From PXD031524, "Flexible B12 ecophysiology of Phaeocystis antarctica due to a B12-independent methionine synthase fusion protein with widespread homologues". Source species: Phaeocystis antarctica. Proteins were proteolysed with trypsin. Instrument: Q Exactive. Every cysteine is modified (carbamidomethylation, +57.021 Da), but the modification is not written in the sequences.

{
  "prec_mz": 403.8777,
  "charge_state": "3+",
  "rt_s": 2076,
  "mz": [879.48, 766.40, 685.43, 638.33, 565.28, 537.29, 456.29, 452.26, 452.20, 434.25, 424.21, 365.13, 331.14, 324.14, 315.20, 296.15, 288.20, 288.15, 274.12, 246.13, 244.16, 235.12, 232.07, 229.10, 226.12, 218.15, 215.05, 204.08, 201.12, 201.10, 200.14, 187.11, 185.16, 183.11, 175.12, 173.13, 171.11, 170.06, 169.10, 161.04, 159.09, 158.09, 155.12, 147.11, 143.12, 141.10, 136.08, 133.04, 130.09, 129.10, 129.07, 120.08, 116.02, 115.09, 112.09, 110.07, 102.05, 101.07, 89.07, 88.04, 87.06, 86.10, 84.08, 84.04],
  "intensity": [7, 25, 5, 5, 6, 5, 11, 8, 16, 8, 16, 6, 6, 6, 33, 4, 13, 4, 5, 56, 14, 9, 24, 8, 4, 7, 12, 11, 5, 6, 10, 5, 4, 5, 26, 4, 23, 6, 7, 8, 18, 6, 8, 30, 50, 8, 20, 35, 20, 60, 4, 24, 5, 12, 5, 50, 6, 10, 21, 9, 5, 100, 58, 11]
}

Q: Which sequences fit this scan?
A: VACIGAWHPAK (very strong)

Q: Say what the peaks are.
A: 84.08 immonium K-NH3; 86.10 immonium L/I; 110.07 immonium H; 129.10 y1-H2O; 130.09 y1-NH3; 133.04 immonium C(cam); 143.12 a2; 147.11 y1; 159.09 immonium W; 171.11 b2; 200.14 y2-H2O; 201.12 y2-NH3; 218.15 y2; 315.20 y3; 331.14 b3; 434.25 y4-H2O; 452.20 int(GAWH); 452.26 y4; 638.33 y5; 766.40 y7; 879.48 y8

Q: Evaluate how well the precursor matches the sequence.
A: The computed m/z is 403.8781; the error is therefore -1.0 ppm.

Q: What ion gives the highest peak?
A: The peak at m/z 86.10 is assigned to immonium L/I, which represents the immonium ion of leucine or isoleucine.

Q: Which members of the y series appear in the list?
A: y1, y2, y3, y4, y5, y7 and y8.

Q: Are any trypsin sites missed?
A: No, none.